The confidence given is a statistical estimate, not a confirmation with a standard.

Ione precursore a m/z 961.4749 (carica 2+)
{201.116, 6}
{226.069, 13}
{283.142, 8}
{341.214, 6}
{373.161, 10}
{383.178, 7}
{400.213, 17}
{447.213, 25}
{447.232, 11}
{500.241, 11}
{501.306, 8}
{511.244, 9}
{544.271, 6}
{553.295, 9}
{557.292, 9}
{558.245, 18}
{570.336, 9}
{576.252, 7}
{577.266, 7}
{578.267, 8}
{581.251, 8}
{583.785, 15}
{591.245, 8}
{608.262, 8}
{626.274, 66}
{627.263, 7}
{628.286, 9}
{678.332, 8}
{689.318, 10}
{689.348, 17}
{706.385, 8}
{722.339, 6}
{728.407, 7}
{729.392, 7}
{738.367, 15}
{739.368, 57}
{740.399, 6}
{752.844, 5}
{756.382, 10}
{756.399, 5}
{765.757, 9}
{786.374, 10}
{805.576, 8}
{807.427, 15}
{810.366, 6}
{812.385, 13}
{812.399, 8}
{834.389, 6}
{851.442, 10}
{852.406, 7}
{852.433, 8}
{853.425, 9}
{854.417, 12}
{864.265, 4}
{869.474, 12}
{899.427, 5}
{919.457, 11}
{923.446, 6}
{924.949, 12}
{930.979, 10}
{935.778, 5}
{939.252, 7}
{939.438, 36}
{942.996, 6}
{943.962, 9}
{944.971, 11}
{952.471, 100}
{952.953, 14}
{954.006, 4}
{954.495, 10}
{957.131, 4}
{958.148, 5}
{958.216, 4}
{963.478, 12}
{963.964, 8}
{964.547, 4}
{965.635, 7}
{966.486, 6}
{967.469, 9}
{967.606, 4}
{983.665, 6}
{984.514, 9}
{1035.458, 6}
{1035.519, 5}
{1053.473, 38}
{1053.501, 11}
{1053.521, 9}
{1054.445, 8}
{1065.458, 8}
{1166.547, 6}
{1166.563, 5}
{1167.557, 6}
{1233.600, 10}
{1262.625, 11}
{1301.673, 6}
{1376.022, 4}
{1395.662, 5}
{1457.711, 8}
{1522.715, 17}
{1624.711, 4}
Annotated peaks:
mz,ion
447.21,y4
576.25,y5
689.35,y6
852.41,y7
939.44,y8
1053.47,y9
1166.56,y10
583.79,y10++
1522.72,y13
812.40,y14++
400.21,b3
756.38,b6
869.47,b7
1233.60,b10
558.25,y5-H2O
834.39,y7-H2O
1035.46,y9-H2O
1262.63,y11-NH3
689.32,y12-NH3++
511.24,b4-NH3
626.27,b5-NH3
738.37,b6-H2O
739.37,b6-NH3
851.44,b7-H2O
852.43,b7-NH3
966.49,b8-NH3
1053.52,b9-NH3
1457.71,b12-H2O
952.47,prec-H2O++
952.95,prec-NH3++
341.21,internal LLN
1167.56,y10 M+1
Best match: (+57.02)-QLTQDLLNSYIENEGK 0.55

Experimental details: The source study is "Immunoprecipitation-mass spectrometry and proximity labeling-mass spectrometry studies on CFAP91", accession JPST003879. Sample source (organism): Mus musculus. The digest was prepared with trypsin.